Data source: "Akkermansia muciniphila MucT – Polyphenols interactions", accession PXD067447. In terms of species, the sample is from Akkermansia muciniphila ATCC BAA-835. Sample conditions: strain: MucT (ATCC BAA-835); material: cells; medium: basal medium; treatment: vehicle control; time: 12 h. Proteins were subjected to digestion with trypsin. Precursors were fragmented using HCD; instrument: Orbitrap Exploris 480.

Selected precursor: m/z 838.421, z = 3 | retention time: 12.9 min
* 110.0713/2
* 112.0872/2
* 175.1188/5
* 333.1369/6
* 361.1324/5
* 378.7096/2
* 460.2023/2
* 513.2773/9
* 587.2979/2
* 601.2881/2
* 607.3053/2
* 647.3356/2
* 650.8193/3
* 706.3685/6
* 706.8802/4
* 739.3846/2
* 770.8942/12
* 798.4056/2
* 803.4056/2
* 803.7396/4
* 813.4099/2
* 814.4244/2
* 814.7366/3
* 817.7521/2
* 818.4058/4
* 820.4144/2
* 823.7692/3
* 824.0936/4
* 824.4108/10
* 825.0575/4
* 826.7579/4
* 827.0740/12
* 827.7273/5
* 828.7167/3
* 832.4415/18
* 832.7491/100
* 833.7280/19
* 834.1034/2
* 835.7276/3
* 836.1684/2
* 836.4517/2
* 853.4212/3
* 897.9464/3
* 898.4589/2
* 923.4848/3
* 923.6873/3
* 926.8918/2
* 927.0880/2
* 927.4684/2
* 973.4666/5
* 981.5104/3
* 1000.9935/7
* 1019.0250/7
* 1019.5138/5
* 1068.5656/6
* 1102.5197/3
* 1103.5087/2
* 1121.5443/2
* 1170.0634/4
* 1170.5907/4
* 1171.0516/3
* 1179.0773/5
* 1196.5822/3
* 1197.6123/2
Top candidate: C(pam)WVNKRDEVVSQQNSRPSGPR
Match probability: 70%
Measured neutral mass: 2512.241 Da
Peak labels:
175.1188,y1+
513.2773,y5+
378.7096,y7++
607.3053,y11++
706.3685,y13++
770.8942,y14++
361.1324,b2+
460.2023,b3+
973.4666,b7+
1102.5197,b8+
601.2881,b9++
650.8193,b10++
1000.9935,b16++
1121.5443,b19++
1170.0634,b20++
739.3846,y7-NH3+
853.4212,y8-NH3+
1196.5822,y11-NH3+
897.9464,y16-NH3++
1019.0250,y18-NH3++
333.1369,a2+
832.7491,p-NH3+++
112.0872,imm. R-NH3